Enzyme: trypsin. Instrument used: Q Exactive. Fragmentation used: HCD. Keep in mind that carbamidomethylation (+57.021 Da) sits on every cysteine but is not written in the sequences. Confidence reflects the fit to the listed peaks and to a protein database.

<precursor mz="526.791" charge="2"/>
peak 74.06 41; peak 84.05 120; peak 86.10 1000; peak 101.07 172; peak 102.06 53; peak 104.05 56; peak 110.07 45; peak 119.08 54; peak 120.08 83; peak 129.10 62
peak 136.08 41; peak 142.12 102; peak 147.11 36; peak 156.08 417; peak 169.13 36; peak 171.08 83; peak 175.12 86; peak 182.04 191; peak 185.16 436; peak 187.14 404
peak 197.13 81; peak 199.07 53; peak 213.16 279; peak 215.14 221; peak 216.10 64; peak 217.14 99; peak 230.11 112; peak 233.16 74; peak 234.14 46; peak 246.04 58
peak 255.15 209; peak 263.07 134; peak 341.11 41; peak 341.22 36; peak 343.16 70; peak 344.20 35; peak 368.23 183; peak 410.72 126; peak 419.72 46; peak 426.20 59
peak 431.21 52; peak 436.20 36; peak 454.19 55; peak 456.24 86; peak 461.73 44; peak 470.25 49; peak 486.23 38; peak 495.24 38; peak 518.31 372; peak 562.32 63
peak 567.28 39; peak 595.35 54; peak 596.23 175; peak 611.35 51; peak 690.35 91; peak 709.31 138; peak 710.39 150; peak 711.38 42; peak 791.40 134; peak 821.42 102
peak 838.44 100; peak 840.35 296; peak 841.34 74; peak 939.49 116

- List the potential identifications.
  ITQDNILVH
Assignment confidence: 0.99

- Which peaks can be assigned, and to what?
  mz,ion
74.06,imm T
84.05,imm Q-NH3
86.10,imm L/I
101.07,imm Q
110.07,imm H
156.08,y1
185.16,int. LV-CO
187.14,a2
197.13,b2-H2O
213.16,int. LV
215.14,b2
230.11,int. TQ
255.15,y2
341.22,int. NIL
343.16,int. DNI
368.23,y3
410.72,y7-H2O++
419.72,y7++
456.24,int. DNIL
461.73,y8-NH3++
470.25,y8++
595.35,y5
710.39,y6
821.42,y7-NH3
838.44,y7
939.49,y8

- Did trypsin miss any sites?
  None.